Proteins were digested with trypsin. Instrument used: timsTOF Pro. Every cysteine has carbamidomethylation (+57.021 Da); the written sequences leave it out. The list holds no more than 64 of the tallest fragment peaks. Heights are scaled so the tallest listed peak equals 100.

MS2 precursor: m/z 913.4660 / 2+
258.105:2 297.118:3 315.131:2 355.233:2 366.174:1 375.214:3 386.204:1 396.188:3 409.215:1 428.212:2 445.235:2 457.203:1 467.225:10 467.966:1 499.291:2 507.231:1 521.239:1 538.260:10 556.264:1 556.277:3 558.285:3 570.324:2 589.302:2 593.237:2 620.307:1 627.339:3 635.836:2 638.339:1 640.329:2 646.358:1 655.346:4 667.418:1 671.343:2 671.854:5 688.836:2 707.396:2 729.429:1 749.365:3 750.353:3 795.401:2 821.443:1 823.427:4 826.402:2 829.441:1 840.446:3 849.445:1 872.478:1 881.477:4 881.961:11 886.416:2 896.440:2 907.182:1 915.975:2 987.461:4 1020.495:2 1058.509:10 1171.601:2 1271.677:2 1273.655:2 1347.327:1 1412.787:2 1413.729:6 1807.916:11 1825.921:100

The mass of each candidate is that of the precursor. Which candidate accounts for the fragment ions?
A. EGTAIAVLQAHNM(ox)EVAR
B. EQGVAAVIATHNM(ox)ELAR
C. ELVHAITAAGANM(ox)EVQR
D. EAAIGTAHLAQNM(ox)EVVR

Answer: B

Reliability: high
Assignments: 258.11 = b2 | 297.12 = b3-H2O | 315.13 = b3 | 355.23 = int. AAVI | 396.19 = b4-H2O | 467.23 = b5-H2O | 521.24 = y9-NH3^2+ | 538.26 = b6-H2O | 556.28 = b6 | 635.84 = y11^2+ | 655.35 = b7 | 671.34 = y12^2+ | 749.37 = y6 | 821.44 = b9-H2O | 826.40 = b16^2+ | 840.45 = y16-NH3^2+ | 886.42 = y7 | 987.46 = y8 | 1058.51 = y9 | 1171.60 = y10 | 1825.92 = p